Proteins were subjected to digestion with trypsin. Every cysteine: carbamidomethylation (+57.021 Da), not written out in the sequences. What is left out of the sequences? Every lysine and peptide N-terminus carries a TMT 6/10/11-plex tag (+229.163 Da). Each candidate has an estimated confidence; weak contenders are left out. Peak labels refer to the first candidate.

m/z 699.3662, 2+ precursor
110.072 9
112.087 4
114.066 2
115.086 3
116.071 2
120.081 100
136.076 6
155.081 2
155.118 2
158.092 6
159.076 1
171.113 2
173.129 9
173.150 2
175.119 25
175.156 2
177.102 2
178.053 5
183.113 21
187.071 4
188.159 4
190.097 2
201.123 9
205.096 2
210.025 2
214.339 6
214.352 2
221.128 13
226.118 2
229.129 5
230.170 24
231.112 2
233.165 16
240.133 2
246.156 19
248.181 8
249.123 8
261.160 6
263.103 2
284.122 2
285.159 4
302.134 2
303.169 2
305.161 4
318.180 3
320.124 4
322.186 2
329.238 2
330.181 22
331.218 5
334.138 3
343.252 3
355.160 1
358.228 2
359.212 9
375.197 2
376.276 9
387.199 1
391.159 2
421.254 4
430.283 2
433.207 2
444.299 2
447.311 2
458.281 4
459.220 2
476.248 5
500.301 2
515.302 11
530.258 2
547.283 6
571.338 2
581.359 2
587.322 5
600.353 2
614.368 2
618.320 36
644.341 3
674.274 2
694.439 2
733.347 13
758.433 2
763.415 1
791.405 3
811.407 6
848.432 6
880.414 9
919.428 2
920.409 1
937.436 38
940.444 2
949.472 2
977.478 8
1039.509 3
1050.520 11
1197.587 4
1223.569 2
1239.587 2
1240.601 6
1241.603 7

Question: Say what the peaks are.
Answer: y1 175.119, y2 322.186, y3 421.254, y7 811.407, y8 940.444, y9 1039.509, b1 359.212, b2 458.281, b3 587.322, b4 644.341, b5 791.405, b6 848.432, b7 977.478, y1-NH3 158.092, y2-NH3 305.161, a1 331.218, a2 430.283, a5 763.415, EGF internal 334.138, EGFG internal 391.159, VEGF internal 433.207, R-NH3 immonium 112.087, F immonium 120.081, intact tag 230.170

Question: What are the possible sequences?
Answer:
  EVEGFGEVFR (confidence 99%)

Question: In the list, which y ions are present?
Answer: y1, y2, y3, y7, y8 and y9.

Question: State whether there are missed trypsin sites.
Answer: Missed sites: 0.

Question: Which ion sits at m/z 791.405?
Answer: Ion b5 is the peak at m/z 791.405: the first 5 residues (EVEGF), charge 1+.

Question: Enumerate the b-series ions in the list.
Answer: b1, b2, b3, b4, b5, b6 and b7.